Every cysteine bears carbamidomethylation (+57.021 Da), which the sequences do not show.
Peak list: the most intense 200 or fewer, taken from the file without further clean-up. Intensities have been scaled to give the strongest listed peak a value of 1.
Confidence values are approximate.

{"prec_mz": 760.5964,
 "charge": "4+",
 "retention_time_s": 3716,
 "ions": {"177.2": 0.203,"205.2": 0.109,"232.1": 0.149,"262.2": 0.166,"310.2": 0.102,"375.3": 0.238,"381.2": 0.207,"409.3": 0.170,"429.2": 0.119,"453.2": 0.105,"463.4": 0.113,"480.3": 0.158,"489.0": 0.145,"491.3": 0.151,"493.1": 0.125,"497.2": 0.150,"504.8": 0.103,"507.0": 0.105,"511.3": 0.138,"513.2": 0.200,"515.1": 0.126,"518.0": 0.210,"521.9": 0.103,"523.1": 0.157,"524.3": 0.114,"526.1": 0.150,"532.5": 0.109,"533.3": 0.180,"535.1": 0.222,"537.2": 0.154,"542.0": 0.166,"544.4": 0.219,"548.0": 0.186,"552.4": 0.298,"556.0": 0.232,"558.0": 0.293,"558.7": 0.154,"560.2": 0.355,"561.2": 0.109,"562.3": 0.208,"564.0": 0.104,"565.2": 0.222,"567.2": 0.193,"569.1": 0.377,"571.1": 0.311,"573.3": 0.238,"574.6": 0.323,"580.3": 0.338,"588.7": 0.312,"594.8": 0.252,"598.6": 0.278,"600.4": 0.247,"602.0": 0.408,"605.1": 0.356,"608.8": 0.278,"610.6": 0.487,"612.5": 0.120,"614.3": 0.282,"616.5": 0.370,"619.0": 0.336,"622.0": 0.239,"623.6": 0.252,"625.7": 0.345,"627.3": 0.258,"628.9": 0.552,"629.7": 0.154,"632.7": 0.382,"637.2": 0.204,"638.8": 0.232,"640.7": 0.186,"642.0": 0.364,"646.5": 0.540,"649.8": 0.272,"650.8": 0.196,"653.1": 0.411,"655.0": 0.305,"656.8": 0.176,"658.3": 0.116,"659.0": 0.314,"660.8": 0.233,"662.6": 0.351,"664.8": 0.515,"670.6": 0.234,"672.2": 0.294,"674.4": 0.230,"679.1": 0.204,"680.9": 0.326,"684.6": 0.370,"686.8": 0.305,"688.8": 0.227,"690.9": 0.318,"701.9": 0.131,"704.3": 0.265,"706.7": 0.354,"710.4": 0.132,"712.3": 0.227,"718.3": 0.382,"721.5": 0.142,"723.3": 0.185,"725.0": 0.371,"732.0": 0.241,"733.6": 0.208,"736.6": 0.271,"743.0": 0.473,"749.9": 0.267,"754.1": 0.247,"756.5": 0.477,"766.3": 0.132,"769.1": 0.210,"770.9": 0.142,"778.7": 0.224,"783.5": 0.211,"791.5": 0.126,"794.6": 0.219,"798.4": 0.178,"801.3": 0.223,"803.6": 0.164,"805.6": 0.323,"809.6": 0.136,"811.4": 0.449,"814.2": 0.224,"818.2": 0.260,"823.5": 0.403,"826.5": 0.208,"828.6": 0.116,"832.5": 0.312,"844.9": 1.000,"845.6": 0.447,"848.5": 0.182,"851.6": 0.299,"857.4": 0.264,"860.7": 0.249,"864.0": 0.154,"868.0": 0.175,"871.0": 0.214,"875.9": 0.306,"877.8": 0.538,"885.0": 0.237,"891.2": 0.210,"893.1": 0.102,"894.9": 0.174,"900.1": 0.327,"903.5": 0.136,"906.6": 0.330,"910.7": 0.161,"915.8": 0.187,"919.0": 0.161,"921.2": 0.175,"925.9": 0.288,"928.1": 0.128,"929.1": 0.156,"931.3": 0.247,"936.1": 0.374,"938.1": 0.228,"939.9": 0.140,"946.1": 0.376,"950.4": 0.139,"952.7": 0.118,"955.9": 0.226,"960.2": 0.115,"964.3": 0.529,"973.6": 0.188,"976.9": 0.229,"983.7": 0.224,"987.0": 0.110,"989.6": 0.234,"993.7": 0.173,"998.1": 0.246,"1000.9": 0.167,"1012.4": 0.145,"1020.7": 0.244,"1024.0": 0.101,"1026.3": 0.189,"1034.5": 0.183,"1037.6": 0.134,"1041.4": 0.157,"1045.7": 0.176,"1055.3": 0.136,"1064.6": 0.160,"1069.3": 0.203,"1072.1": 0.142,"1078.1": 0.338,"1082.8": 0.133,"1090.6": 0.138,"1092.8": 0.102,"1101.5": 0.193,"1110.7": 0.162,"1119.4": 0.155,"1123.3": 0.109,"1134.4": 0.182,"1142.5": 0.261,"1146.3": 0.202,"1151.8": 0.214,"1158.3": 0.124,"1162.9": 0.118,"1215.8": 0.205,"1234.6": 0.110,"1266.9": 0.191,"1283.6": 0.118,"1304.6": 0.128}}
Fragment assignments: y2 +GR at 232.1 | y5 +SVD at 533.3 | y7 +GK at 718.3 | y8 +N at 832.5 | y10 +AM at 1034.5 | y14++ at 749.9 | y17+++ +DAK at 605.1 | y18++ +D at 964.3 | y20++ +NI at 1078.1 | y21++ +E at 1142.5 | y22+++ +F at 811.4 | y23+++ +T at 844.9 | y24+++ +V at 877.8 | y26+++ +GF at 946.1 | b2 +GF at 205.2 | b3 +G at 262.2 | b4 +F at 409.3 | b17++ at 938.1
Candidates:
1. GFGFVTFENIDDAKDAM[Oxidation]MAMNGKSVDGR (60%)
2. GFGFVTFENIDDAKDAMM[Oxidation]AMNGKSVDGR (30%)
3. GFGFVTFENIDDAKDAMMAM[Oxidation]NGKSVDGR (10%)
Protein match: Cold-inducible RNA-binding protein (CIRBP, A0A6J0TMW4)
Location: 48-75
Taxon: Pogona vitticeps
Precursor neutral mass: 3038.356 Da

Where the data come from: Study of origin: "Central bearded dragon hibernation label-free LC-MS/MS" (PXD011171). Biological source: Pogona vitticeps. Protein digestion was performed with trypsin. Spectrometer: Orbitrap Fusion Lumos. Fragment masses are of low resolution, good to about 0.5 m/z.